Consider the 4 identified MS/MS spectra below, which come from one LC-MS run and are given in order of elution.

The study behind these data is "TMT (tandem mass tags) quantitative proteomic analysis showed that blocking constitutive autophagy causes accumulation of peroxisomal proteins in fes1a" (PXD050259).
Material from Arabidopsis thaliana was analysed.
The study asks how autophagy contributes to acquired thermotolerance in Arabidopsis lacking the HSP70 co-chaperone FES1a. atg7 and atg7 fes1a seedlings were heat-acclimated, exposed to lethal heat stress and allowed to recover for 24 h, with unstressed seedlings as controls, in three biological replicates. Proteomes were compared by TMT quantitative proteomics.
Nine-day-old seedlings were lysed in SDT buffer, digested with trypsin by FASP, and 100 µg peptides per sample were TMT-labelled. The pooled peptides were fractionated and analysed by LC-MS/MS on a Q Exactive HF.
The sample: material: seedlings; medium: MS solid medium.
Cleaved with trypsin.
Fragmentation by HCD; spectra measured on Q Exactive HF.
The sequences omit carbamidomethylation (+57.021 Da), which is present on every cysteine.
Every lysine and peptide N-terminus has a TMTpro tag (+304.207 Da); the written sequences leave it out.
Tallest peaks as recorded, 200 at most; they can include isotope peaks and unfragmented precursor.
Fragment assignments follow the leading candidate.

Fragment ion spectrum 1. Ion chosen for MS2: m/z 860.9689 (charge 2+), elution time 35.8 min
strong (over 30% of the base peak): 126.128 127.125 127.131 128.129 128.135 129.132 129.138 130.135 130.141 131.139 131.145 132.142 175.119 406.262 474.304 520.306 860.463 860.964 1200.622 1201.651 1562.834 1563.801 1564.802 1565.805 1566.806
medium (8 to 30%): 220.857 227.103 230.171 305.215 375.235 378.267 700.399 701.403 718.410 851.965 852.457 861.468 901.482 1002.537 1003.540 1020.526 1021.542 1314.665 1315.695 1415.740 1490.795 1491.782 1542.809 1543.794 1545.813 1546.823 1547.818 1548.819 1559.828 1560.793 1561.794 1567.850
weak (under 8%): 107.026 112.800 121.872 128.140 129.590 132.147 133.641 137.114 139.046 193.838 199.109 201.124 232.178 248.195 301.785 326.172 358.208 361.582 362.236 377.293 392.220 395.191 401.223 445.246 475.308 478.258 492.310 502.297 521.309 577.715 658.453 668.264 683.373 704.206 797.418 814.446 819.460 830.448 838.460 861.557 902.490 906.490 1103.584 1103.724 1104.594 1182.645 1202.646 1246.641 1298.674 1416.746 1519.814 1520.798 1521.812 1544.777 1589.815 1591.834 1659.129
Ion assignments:
* 175.119 = y1
* 375.235 = y3
* 474.304 = y4
* 700.399 = y6
* 814.446 = y7
* 901.482 = y8
* 1002.537 = y9
* 1103.584 = y10
* 1200.622 = y11
* 1314.665 = y12
* 406.262 = b1
* 520.306 = b2
* 718.410 = b4
* 819.460 = b5
* 906.490 = b6
* 1020.526 = b7
* 1246.641 = b9
* 1545.813 = b12
* 358.208 = y3-NH3
* 683.373 = y6-NH3
* 797.418 = y7-NH3
* 502.297 = b2-H2O
* 378.267 = a1
* 492.310 = a2
* 851.965 = parent-NH3^2
* 860.463 = parent^2
* 326.172 = int. PEV
* 305.215 = tag ion
* 126.128 = reporter
* 127.125 = reporter
* 127.131 = reporter
* 128.129 = reporter
* 128.135 = reporter
* 128.140 = reporter
* 129.132 = reporter
* 129.138 = reporter
* 130.135 = reporter
* 130.141 = reporter
* 131.139 = reporter
* 131.145 = reporter
* 132.142 = reporter
* 132.147 = reporter
* 475.308 = y4 M+1
* 521.309 = b2 M+1
* 701.403 = y6 M+1
* 860.964 = parent^2 M+1
* 861.468 = parent^2 M+2
* 902.490 = y8 M+1
* 1003.540 = y9 M+1
* 1104.594 = y10 M+1
* 1546.823 = b12 M+1
* 1547.818 = b12 M+2
* 1548.819 = b12 M+3
Candidates, best first:
1) TNPTTSNPEVSIR via the M+1 peak | 0.99
Bond coverage: 10 of 12
Source protein: ATP synthase subunit beta, chloroplastic (atpB, P19366)
Protein's organism: Arabidopsis thaliana

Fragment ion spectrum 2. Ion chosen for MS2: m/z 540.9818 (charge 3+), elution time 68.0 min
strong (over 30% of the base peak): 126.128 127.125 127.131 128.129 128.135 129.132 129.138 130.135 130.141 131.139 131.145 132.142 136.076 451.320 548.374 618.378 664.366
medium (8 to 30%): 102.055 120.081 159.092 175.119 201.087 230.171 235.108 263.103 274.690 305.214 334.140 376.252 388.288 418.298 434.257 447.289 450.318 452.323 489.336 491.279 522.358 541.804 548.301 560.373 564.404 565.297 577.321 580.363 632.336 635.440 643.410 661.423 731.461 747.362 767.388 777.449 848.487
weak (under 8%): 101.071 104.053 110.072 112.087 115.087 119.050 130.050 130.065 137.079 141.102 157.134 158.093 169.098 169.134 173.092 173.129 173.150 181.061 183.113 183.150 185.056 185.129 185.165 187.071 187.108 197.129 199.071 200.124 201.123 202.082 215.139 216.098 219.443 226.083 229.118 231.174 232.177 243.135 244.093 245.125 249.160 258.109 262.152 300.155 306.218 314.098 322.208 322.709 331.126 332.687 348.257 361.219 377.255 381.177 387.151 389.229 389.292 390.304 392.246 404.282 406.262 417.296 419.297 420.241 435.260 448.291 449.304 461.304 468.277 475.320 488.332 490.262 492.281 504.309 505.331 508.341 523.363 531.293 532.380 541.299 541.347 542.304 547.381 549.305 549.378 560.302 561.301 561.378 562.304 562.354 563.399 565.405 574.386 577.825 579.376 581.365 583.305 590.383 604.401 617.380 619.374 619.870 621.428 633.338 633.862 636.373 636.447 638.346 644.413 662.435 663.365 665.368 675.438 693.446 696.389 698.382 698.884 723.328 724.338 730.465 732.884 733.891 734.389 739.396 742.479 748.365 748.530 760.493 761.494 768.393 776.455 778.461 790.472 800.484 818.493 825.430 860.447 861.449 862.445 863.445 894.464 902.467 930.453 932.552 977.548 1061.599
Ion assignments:
* 175.119 = y1
* 262.152 = y2
* 361.219 = y3
* 490.262 = y4
* 561.301 = y5
* 632.336 = y6
* 747.362 = y7
* 860.447 = y8
* 376.252 = b1
* 447.289 = b2
* 560.373 = b3
* 661.423 = b4
* 760.493 = b5
* 158.093 = y1-NH3
* 245.125 = y2-NH3
* 643.410 = b4-H2O
* 742.479 = b5-H2O
* 348.257 = a1
* 532.380 = a3
* 102.055 = E immonium
* 112.087 = R-NH3 immonium
* 305.214 = tag ion
* 126.128 = reporter
* 127.125 = reporter
* 127.131 = reporter
* 128.129 = reporter
* 128.135 = reporter
* 129.132 = reporter
* 129.138 = reporter
* 130.135 = reporter
* 130.141 = reporter
* 131.139 = reporter
* 131.145 = reporter
* 132.142 = reporter
* 306.218 = tag ion M+1
* 377.255 = b1 M+1
* 448.291 = b2 M+1
* 561.378 = b3 M+1
* 562.304 = y5 M+1
* 633.338 = y6 M+1
* 644.413 = b4-H2O M+1
* 748.365 = y7 M+1
* 761.494 = b5 M+1
* 861.449 = y8 M+1
* 862.445 = y8 M+2
* 863.445 = y8 M+3
Candidates, best first:
1) AAITVIDAAEVSR via the M+1 peak | 0.90
Bond coverage: 12 of 12

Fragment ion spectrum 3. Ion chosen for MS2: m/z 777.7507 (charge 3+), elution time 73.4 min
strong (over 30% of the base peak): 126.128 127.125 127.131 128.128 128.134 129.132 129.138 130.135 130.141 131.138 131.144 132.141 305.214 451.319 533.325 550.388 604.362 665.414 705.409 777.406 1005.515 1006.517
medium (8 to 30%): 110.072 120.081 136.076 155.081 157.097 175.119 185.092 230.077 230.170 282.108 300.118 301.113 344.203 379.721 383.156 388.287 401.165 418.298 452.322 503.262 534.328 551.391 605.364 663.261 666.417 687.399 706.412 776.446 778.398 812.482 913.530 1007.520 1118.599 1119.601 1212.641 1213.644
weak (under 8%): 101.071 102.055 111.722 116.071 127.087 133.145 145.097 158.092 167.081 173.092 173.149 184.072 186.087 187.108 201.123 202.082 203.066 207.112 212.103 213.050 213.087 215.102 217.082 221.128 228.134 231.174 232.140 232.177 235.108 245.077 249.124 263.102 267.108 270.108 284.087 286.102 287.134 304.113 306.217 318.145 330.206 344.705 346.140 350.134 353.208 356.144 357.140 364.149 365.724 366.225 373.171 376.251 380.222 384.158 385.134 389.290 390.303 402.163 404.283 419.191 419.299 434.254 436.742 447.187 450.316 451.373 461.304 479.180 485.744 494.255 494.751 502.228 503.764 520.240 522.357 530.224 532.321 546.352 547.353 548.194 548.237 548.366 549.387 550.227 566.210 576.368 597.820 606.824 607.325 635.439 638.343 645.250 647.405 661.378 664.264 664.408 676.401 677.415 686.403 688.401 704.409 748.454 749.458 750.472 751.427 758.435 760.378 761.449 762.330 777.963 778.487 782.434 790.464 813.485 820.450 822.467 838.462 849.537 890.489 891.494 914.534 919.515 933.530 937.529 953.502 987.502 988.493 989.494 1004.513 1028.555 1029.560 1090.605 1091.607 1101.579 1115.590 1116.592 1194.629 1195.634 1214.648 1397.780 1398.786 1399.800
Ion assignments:
* 451.319 = y1
* 550.388 = y2
* 665.414 = y3
* 812.482 = y4
* 913.530 = y5
* 1028.555 = y6
* 1115.590 = y7
* 1212.641 = y8
* 606.824 = y8^2
* 418.298 = b1
* 533.325 = b2
* 604.362 = b3
* 705.409 = b4
* 890.489 = b6
* 1005.515 = b7
* 1118.599 = b8
* 647.405 = y3-H2O
* 1194.629 = y8-H2O
* 597.820 = y8-H2O^2
* 687.399 = b4-H2O
* 758.435 = b5-H2O
* 987.502 = b7-H2O
* 988.493 = b7-NH3
* 1101.579 = b8-NH3
* 390.303 = a1
* 576.368 = a3
* 677.415 = a4
* 1090.605 = a8
* 145.097 = int. AT-CO
* 155.081 = int. AT-H2O
* 157.097 = int. PS-CO
* 158.092 = int. AN-CO
* 167.081 = int. PS-H2O
* 173.092 = int. AT
* 185.092 = int. PS
* 186.087 = int. AN
* 187.108 = int. DV-CO
* 202.082 = int. ND-CO
* 203.066 = int. SD
* 215.102 = int. DV
* 217.082 = int. DT
* 221.128 = int. TF-CO
* 230.077 = int. ND
* 235.108 = int. FD-CO
* 249.124 = int. TF
* 263.102 = int. FD
* 282.108 = int. PSD-H2O
* 286.102 = int. SDT-H2O
* 287.134 = int. TAN
* 300.118 = int. PSD
* 301.113 = int. AND
* 304.113 = int. SDT
* 346.140 = int. DTF-H2O
* 364.149 = int. DTF
* 401.165 = int. PSDT
* 402.163 = int. TAND
* 479.180 = int. DTFD
* 548.237 = int. PSDTF
* 663.261 = int. PSDTFD
* 120.081 = F immonium
* 305.214 = tag ion
* 126.128 = reporter
* 127.125 = reporter
* 127.131 = reporter
* 128.128 = reporter
* 128.134 = reporter
* 129.132 = reporter
* 129.138 = reporter
* 130.135 = reporter
* 130.141 = reporter
* 131.138 = reporter
* 131.144 = reporter
* 132.141 = reporter
* 133.145 = reporter
* 306.217 = tag ion M+1
* 419.299 = b1 M+1
* 452.322 = y1 M+1
* 534.328 = b2 M+1
* 551.391 = y2 M+1
* 605.364 = b3 M+1
* 607.325 = y8^2 M+1
* 664.264 = int. PSDTFD M+1
* 666.417 = y3 M+1
* 688.401 = b4-H2O M+1
* 706.412 = b4 M+1
* 813.485 = y4 M+1
* 891.494 = b6 M+1
* 914.534 = y5 M+1
* 989.494 = b7-NH3 M+1
* 1006.517 = b7 M+1
* 1007.520 = b7 M+2
* 1029.560 = y6 M+1
* 1091.607 = a8 M+1
* 1116.592 = y7 M+1
* 1119.601 = b8 M+1
* 1195.634 = y8-H2O M+1
* 1213.644 = y8 M+1
* 1214.648 = y8 M+2
Candidates, best first:
1) LDATANDIPSDTFDVK via the M+1 peak | 0.99
Bond coverage: 14 of 15

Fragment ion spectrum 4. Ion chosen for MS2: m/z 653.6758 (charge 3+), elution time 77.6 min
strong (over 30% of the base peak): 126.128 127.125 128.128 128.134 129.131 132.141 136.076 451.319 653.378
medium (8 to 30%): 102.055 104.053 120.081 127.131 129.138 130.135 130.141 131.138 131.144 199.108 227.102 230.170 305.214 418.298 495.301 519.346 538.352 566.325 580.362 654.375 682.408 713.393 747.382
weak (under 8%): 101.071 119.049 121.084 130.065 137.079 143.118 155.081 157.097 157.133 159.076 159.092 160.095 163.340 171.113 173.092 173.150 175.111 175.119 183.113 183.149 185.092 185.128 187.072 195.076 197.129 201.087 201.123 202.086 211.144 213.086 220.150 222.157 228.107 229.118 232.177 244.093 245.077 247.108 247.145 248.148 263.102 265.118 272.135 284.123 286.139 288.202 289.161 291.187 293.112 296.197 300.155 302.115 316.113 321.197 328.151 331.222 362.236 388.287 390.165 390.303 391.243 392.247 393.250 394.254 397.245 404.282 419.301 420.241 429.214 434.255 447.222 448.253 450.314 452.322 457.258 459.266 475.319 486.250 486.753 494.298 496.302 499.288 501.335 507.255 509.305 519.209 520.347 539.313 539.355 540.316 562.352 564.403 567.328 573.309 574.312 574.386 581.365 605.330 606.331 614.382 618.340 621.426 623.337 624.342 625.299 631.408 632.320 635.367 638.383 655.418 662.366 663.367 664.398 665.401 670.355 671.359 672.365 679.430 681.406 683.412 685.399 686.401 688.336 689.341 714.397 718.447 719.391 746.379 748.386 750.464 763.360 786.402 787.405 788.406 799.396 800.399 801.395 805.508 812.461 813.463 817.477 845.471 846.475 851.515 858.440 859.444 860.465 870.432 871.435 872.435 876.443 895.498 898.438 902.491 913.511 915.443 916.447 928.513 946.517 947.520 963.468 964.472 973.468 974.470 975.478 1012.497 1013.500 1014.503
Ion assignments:
* 175.119 = y1
* 289.161 = y2
* 459.266 = y4
* 573.309 = y5
* 688.336 = y6
* 787.405 = y7
* 858.440 = y8
* 973.468 = y9
* 392.247 = b1
* 539.313 = b2
* 670.355 = b3
* 799.396 = b4
* 870.432 = b5
* 272.135 = y2-NH3
* 102.055 = E immonium
* 104.053 = M immonium
* 120.081 = F immonium
* 305.214 = tag ion
* 126.128 = reporter
* 127.125 = reporter
* 127.131 = reporter
* 128.128 = reporter
* 128.134 = reporter
* 129.131 = reporter
* 129.138 = reporter
* 130.135 = reporter
* 130.141 = reporter
* 131.138 = reporter
* 131.144 = reporter
* 132.141 = reporter
* 121.084 = F immonium M+1
* 540.316 = b2 M+1
* 574.312 = y5 M+1
* 671.359 = b3 M+1
* 672.365 = b3 M+2
* 689.341 = y6 M+1
* 788.406 = y7 M+1
* 800.399 = b4 M+1
* 859.444 = y8 M+1
* 871.435 = b5 M+1
* 872.435 = b5 M+2
* 974.470 = y9 M+1
* 975.478 = y9 M+2
Candidates, best first:
1) SFMEAIDAVDNGINR via the M+3 peak | 0.90
Bond coverage: 13 of 14